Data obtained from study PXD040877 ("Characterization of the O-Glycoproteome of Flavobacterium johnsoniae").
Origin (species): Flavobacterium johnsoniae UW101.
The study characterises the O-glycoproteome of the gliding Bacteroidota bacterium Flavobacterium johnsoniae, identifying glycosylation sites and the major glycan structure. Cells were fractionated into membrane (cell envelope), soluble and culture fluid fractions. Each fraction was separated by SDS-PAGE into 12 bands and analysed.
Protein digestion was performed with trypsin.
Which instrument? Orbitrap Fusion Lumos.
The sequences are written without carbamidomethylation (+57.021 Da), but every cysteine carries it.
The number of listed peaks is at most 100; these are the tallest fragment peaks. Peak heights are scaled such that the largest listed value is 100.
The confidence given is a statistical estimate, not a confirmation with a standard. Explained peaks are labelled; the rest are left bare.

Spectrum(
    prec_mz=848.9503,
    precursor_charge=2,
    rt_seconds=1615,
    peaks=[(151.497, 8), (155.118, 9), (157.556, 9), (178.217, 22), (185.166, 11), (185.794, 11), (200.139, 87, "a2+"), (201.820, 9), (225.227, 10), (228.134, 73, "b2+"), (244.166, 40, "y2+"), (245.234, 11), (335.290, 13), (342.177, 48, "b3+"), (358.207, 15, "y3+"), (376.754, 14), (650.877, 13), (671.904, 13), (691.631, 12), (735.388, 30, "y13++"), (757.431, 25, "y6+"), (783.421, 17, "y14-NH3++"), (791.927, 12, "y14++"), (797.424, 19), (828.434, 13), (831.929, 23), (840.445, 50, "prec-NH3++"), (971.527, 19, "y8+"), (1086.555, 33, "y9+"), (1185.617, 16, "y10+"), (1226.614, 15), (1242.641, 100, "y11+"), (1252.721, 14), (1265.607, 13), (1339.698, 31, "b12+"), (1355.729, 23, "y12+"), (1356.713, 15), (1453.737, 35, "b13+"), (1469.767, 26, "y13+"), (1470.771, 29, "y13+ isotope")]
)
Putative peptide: NINLGVDVDRKDNPK
Confidence: near certain
Modified residues: none; Calculated mass: 1695.8904 Da; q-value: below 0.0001; Protein: Fe-S oxidoreductase-like protein (Fjoh_4583, A5FB45); Organism: Flavobacterium johnsoniae